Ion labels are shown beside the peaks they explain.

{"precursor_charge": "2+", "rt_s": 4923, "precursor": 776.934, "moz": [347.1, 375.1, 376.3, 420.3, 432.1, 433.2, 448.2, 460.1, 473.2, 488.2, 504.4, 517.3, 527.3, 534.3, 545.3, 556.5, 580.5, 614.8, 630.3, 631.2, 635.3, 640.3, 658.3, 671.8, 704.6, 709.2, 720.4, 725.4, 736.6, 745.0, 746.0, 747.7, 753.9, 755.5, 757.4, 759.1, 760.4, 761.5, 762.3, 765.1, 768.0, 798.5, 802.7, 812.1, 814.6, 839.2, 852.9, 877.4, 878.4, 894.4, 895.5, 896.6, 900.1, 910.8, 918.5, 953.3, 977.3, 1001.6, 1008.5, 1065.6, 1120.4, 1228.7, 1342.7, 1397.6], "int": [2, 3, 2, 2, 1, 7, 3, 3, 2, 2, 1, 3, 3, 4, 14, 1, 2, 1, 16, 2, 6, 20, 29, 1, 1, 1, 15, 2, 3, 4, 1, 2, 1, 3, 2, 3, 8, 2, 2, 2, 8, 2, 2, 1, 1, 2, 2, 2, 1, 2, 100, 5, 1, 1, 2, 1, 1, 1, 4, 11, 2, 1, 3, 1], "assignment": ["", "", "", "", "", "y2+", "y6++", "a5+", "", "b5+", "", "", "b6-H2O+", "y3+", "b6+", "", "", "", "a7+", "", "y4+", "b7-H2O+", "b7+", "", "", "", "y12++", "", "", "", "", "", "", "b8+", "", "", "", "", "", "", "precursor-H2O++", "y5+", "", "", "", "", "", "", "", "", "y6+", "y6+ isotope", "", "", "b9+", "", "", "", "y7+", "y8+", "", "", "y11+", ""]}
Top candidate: LPGGYGLPYTTGK[+229.1629] - secure, 99%
Formula: C70[13C]4H114N15[15N]O20
Intensity explained: 76%
Bond coverage: 9 of 12
Protein match: Elastin (ELN, P15502)
Residues: 213-225
Protein's organism: Homo sapiens
Observed mass: 1551.853 Da
Order not fixed by the main ion series: G3-Y5, G12-K13

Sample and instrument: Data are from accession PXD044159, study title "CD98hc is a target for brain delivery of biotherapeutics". Taxon: Homo sapiens. Protease for the digest: trypsin. Acquisition details: instrument Orbitrap Fusion, fragmentation CID. Fragment tolerance: 0.5 m/z.